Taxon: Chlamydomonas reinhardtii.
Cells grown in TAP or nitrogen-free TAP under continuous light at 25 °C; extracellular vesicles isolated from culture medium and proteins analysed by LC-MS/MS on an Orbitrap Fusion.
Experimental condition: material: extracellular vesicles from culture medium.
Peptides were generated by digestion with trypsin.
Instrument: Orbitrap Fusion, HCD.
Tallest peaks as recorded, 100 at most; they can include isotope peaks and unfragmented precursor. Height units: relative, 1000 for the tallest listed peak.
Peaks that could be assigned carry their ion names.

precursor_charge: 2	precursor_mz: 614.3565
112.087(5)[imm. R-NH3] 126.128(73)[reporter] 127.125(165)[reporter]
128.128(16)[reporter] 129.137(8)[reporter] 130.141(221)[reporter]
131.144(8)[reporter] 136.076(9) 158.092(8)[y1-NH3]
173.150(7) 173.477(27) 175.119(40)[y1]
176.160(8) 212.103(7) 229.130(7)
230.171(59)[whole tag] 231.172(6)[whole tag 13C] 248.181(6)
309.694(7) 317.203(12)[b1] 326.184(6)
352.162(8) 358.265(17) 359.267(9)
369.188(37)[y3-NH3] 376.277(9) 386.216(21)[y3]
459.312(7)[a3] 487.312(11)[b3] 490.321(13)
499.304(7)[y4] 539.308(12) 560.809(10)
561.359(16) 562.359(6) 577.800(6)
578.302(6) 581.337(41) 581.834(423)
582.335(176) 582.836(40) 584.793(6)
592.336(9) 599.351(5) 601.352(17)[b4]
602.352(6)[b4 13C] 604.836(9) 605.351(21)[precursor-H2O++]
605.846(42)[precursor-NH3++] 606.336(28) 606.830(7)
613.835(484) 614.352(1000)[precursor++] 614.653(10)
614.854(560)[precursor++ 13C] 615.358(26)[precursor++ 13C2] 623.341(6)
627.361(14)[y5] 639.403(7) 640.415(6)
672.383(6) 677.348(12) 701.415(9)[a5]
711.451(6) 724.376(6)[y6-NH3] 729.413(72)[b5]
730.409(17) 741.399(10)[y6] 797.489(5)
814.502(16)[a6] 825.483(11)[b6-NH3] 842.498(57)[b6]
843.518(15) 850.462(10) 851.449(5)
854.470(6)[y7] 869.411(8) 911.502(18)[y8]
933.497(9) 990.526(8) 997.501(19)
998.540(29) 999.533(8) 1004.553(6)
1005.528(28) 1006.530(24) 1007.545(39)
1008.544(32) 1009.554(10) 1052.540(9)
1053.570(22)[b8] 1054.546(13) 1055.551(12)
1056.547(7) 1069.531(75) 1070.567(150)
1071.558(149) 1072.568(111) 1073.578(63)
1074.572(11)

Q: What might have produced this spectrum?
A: [+229.1629]-SGLNQIPNR, firm

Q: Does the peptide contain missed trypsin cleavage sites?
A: It has none.

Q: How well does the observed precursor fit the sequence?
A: The calculated m/z equals 614.3540; accordingly, the error equals +4.1 ppm.

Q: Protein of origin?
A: MPN domain-containing protein (CHLRE_01g016050v5, A0A2K3E5Q8), residues 1588 to 1596.

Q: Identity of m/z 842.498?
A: Ion b6 is the peak at m/z 842.498: the first 6 residues (SGLNQI), charge 1+.